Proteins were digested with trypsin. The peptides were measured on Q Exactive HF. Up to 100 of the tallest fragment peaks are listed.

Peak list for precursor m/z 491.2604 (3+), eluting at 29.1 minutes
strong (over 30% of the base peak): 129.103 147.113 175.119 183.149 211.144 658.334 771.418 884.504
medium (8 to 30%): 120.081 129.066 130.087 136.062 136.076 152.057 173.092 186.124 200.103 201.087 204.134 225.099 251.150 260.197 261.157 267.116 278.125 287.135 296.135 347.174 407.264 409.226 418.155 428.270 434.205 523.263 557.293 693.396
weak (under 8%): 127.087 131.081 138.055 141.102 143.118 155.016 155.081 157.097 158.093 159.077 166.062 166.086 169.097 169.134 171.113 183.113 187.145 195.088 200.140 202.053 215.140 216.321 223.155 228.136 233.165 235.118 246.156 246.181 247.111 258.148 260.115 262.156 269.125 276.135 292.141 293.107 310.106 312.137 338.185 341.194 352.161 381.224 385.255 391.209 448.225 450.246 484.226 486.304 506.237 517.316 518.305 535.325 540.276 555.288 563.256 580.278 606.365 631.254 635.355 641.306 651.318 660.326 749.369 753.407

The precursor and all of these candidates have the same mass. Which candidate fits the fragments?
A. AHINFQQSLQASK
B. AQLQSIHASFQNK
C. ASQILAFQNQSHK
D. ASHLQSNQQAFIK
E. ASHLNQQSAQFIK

Candidate E: ASHLNQQSAQFIK.

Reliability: confident, 99%
Interpreted peaks: 129.103 y1-18; 147.113 y1; 120.081 F immonium; 130.087 y1-17; 296.135 b3; 287.135 int(QSA); 409.226 b4; 260.197 y2; 693.396 y6; 407.264 y3; 204.134 y3^2+; 278.125 b3-18; 434.205 int(SAQF); 347.174 int(AQF); 523.263 b5; 159.077 b2; 651.318 b6; 131.081 a2; 606.365 y5; 518.305 y4-17; 391.209 b4-18; 506.237 b5-17; 338.185 int(SHL); 517.316 y4-18; 381.224 a4; 269.125 int(QSA-18); 535.325 y4